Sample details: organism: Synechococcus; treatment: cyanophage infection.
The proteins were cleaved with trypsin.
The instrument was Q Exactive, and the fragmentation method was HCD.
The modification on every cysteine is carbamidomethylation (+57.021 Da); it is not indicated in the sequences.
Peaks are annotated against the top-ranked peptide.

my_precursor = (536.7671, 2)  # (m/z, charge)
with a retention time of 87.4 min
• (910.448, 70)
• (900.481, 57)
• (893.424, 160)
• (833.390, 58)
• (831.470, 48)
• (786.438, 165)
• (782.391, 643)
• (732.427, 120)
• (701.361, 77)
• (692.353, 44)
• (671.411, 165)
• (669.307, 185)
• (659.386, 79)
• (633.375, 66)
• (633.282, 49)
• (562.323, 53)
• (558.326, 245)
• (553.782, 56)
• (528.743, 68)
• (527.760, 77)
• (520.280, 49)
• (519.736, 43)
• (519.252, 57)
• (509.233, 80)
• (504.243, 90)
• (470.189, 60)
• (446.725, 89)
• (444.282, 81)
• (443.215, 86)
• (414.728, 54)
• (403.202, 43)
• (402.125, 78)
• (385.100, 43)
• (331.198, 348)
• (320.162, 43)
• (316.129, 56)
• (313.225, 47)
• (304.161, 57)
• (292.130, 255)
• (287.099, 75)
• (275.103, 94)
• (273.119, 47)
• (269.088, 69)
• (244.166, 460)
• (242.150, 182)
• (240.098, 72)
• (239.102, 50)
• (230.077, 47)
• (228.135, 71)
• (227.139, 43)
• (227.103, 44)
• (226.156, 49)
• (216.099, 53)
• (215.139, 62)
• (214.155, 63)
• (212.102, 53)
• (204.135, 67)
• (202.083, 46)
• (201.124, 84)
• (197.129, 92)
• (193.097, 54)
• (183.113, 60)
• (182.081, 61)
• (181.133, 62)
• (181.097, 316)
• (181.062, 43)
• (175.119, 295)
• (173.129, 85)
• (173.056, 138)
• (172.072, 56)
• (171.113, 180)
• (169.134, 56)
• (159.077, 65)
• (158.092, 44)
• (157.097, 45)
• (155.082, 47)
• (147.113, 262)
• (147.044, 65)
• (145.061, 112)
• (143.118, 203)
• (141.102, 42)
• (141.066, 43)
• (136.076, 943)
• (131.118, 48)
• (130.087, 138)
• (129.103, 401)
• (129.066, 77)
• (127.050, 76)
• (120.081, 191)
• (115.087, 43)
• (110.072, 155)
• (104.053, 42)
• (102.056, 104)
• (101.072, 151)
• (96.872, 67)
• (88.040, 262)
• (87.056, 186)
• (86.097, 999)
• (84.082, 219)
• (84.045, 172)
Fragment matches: 84.082 (immonium K-NH3); 86.097 (immonium L/I); 87.056 (immonium N); 88.040 (a1); 129.103 (y1-H2O); 130.087 (y1-NH3); 145.061 (a2); 147.113 (y1); 173.056 (b2); 226.156 (y2-H2O); 227.139 (y2-NH3); 244.166 (y2); 269.088 (b3-H2O); 287.099 (b3); 331.198 (y3); 385.100 (b4-NH3); 402.125 (b4); 444.282 (y4); 527.760 (parent-H2O++); 558.326 (y5); 671.411 (y6); 786.438 (y7); 900.481 (y8)
Proposed peptide: DGNDLNLSPK
Certainty: 99%
PTMs: none
Elemental formula: C44H73N13O18
Calculated monoisotopic mass: 1071.5197 Da
Bonds covered: 8 of 9
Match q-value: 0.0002
Observed mass: 1071.520 Da